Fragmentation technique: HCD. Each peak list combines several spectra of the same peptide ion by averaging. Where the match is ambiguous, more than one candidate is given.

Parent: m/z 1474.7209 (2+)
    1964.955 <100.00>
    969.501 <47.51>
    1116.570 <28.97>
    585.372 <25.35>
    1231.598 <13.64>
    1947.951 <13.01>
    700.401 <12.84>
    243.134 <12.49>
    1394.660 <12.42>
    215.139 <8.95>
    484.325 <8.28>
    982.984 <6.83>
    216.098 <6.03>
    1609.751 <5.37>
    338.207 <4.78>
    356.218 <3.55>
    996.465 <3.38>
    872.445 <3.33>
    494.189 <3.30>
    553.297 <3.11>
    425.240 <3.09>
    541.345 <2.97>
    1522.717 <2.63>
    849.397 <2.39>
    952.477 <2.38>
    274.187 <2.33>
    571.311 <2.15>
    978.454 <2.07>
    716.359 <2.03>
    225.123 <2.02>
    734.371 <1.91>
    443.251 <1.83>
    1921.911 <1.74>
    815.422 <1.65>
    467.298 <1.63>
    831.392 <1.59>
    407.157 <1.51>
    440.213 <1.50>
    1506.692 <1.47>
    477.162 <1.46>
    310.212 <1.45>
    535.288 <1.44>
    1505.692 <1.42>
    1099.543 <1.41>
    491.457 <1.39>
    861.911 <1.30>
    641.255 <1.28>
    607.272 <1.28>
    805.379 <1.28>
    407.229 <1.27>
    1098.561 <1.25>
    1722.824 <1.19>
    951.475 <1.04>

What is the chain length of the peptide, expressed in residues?
It contains 25 residues.

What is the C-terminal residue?
R, that is, arginine.

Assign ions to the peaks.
[(215.139, "internal EL-CO"), (216.098, "internal SQ"), (225.123, "b2"), (243.134, "internal EL"), (274.187, "y2"), (310.212, "internal PIV"), (338.207, "internal ELL-H2O"), (356.218, "internal ELL"), (407.157, "internal QYD"), (443.251, "internal ELLS"), (467.298, "y4-NH3"), (484.325, "y4"), (494.189, "internal SQYD"), (585.372, "y5"), (700.401, "y6"), (805.379, "y14(2+)"), (815.422, "y7"), (872.445, "y8"), (952.477, "y9-NH3"), (969.501, "y9"), (982.984, "y17(2+)"), (1098.561, "y10-H2O"), (1099.543, "y10-NH3"), (1116.570, "y10"), (1231.598, "y11"), (1394.660, "y12"), (1505.692, "y13-NH3"), (1506.692, "y13-NH3 iso1"), (1522.717, "y13"), (1609.751, "y14"), (1722.824, "y15"), (1947.951, "y17-NH3"), (1964.955, "y17")]

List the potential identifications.
E[Glu->pyro-Glu]LVEM[Oxidation]EVRELLSQYDFPGDDTPIVR 0.99

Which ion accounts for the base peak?
The peak at m/z 1964.955 belongs to y17, i.e. the last 17 residues (ELLSQYDFPGDDTPIVR), charge 1+.

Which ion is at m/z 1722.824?
Peak at m/z 1722.824, assigned y15: the last 15 residues (LSQYDFPGDDTPIVR), charge 1+.

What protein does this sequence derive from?
Elongation factor Tu 2 (tufB, P0CE48), residues 148 to 172; number of other genes with the same peptide: 1.